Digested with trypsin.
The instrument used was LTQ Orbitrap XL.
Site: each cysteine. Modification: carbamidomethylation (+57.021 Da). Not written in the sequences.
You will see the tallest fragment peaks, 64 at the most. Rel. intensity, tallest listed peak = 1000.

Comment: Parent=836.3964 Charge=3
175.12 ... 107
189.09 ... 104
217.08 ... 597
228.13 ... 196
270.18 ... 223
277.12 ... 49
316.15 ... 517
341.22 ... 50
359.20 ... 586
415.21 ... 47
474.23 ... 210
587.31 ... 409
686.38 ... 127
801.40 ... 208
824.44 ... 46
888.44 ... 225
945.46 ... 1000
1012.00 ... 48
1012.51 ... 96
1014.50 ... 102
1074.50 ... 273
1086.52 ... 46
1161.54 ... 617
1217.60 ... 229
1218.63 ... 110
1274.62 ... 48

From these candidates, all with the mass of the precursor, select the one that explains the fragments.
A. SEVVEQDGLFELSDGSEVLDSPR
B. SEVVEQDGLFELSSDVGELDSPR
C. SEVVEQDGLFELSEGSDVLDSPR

SEVVEQDGLFELSEGSDVLDSPR, option C.

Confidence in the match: 99%
What each peak is: 175.12 -> y1 | 189.09 -> a2 | 217.08 -> b2 | 277.12 -> internal FE | 316.15 -> b3 | 359.20 -> y3 | 415.21 -> b4 | 474.23 -> y4 | 587.31 -> y5 | 686.38 -> y6 | 801.40 -> y7 | 888.44 -> y8 | 945.46 -> y9 | 1074.50 -> y10 | 1086.52 -> b10-H2O | 1161.54 -> y11 | 1274.62 -> y12